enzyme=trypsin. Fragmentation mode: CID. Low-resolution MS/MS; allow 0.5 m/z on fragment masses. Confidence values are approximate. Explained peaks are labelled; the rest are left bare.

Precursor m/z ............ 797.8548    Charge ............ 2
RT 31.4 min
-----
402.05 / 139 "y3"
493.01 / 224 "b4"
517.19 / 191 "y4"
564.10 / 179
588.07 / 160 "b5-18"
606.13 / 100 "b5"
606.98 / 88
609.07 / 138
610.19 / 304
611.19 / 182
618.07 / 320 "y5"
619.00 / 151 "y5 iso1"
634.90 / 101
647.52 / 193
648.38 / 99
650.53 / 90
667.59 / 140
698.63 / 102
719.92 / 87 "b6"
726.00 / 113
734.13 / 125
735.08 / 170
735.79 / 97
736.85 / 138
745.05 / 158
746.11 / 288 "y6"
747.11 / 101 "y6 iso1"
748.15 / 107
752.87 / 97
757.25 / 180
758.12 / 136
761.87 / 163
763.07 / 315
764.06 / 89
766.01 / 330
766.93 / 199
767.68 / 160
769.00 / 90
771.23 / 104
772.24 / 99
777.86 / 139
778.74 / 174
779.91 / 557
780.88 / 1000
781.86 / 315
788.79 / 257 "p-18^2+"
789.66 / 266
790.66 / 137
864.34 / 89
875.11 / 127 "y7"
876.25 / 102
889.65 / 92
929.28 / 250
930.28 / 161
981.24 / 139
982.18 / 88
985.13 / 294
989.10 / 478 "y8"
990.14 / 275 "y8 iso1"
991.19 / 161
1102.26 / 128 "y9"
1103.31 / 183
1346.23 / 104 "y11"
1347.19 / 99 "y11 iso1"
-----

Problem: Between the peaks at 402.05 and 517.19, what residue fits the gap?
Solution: The observed gap, 115.14, agrees with the residue mass of aspartate (D), 115.03.

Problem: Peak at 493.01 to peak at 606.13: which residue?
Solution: It works out to 113.12, which fits leucine or isoleucine (L/I) (residue mass 113.08).

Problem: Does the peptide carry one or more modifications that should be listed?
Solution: Yes; oxidation on M2.

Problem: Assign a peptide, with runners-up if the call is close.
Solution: TM[+15.9949]DEINEQTDNLR
Conf.: 0.99